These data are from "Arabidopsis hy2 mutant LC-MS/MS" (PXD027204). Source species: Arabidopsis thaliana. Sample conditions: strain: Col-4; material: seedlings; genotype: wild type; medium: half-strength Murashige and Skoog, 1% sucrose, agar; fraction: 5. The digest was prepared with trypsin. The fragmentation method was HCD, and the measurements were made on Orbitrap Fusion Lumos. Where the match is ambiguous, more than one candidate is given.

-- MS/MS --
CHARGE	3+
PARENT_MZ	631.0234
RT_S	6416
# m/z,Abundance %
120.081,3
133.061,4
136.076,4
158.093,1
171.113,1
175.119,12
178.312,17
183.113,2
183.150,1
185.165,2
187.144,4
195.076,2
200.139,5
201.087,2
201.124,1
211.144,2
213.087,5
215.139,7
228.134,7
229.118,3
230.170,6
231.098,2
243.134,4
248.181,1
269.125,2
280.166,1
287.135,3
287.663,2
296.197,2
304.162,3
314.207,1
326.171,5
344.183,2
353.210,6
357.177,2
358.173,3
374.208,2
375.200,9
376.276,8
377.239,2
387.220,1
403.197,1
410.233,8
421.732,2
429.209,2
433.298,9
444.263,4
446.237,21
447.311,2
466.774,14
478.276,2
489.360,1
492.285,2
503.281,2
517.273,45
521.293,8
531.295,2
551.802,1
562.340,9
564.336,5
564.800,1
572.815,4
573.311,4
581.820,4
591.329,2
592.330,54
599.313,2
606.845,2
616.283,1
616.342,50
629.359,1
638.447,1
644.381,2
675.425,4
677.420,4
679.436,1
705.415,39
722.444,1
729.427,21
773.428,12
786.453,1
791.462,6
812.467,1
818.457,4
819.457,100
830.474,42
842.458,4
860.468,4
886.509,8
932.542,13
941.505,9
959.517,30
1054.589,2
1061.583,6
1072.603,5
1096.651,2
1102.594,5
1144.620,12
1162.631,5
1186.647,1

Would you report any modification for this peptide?
Yes, the peptide bears a TMT 6/10/11-plex tag on the N-terminus.

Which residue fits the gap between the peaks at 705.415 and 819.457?
Observed 114.042, residue mass 114.043, matched to asparagine (N).

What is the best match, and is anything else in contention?
[+229.1629]-FGSALNIETLVAAAER [99%]

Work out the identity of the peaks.
imm. F	120.081
y1-17	158.093
int(VA)	171.113
y1	175.119
int(TL-28)	187.144
int(LN-28)	200.139
int(AE)	201.087
int(ET-18)	213.087
int(TL)	215.139
int(LN)	228.134
tag ion	230.170
int(ET)	231.098
int(IE)	243.134
y2-17	287.135
int(TLV-18)	296.197
y2	304.162
int(TLV)	314.207
int(IET-18)	326.171
int(IET)	344.183
int(NIE)	357.177
y3-17	358.173
y3	375.200
b1	377.239
y4-17	429.209
y4	446.237
b3-18	503.281
y5	517.273
b3	521.293
a4	564.336
b4	592.330
y6-17	599.313
y6	616.342
a5	677.420
b5	705.415
y7	729.427
a6	791.462
y8-18	812.467
b6	819.457
y8	830.474
b7	932.542
y9-18	941.505
y9	959.517
y10-18	1054.589
b8	1061.583
y10	1072.603
b9-18	1144.620
b9	1162.631
y11	1186.647

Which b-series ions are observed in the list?
b1, b3, b4, b5, b6, b7, b8 and b9.